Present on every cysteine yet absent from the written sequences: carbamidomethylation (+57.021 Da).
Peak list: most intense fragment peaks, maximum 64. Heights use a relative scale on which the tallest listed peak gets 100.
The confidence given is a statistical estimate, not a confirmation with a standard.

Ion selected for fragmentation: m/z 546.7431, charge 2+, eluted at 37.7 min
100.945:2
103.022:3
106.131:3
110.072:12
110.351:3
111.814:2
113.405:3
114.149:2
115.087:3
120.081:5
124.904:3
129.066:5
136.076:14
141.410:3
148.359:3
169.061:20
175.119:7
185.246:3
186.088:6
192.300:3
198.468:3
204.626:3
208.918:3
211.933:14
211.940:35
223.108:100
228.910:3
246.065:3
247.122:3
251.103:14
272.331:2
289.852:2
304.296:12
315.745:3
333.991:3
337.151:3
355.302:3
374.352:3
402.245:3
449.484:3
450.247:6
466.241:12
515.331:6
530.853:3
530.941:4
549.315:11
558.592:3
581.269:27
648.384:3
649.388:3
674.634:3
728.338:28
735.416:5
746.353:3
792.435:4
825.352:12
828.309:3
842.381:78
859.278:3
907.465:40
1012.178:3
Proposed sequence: SYNFDQYR 0.99
Modified residues: none
Formula: C49H65N13O16
Precursor error: +4.0 ppm
Explained intensity: 52%
Order taken from the database: S1-Y2, Q6-Y7
Fragment annotation: 120.081 = immonium F, 136.076 = immonium Y, 175.119 = y1, 223.108 = a2, 251.103 = b2, 337.151 = a3, 466.241 = y3, 581.269 = y4, 728.338 = y5, 825.352 = y6-NH3, 842.381 = y6

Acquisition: The sample comes from Homo sapiens. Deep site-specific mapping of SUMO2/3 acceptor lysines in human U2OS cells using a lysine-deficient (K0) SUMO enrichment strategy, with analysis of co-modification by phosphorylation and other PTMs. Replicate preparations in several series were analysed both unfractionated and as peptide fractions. Conditions of this sample: strain: U2OS; material: cells; method: Q Exactive HF; fraction: F1. Digest: trypsin. For these spectra the fragmentation method was HCD.